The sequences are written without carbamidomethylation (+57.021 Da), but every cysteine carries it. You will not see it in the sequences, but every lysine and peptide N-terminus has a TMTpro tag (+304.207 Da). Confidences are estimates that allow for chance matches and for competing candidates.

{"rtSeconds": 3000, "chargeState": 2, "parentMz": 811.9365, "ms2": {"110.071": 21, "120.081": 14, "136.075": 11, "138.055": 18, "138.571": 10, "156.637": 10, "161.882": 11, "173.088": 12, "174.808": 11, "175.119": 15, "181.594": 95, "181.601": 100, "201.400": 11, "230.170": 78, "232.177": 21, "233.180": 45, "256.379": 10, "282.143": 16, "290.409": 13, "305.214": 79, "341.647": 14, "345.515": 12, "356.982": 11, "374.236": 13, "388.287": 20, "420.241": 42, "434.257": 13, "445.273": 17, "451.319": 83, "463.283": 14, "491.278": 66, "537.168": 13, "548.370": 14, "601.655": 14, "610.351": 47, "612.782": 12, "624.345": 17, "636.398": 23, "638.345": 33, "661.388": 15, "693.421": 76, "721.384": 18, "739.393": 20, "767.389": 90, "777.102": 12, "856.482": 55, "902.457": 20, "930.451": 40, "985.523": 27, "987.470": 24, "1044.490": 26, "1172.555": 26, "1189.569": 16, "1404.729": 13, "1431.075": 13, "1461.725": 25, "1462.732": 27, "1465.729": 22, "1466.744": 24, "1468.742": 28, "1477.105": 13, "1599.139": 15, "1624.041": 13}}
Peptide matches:
* S(fo)AFEYGGQK - 0.90
Modified residues: formylation on S1; Precursor mass error: -0.8 ppm; Cleavages seen: 8 of 8; Protein match: Delta-1-pyrroline-5-carboxylate dehydrogenase, mitochondrial (Aldh4a1, Q8CHT0); Protein positions: 338-346; Taxon: Mus musculus; Precursor neutral mass: 1621.858 Da; Residues the ladder does not order: none
Identified fragments: 120.081 imm(F) | 136.075 imm(Y) | 305.214 tag ion | 420.241 b1 | 451.319 y1 | 463.283 a2 | 491.278 b2 | 610.351 a3 | 636.398 y3 | 638.345 b3 | 693.421 y4 | 739.393 a4 | 767.389 b4 | 856.482 y5 | 902.457 a5 | 930.451 b5 | 985.523 y6 | 987.470 b6 | 1044.490 b7 | 1172.555 b8

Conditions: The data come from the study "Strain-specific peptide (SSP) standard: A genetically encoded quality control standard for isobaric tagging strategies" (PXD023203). Sample from Mus musculus. Sample details: material: liver; mixed channels: liver from 8 mouse strains (129S1/SvImJ, A/J, C57BL/6J, CAST/EiJ, NOD/ShiLtJ, NZO/HlLtJ, PWK/PhJ, WSB/EiJ). Digestion was done with trypsin. Setup: Orbitrap Eclipse, HCD.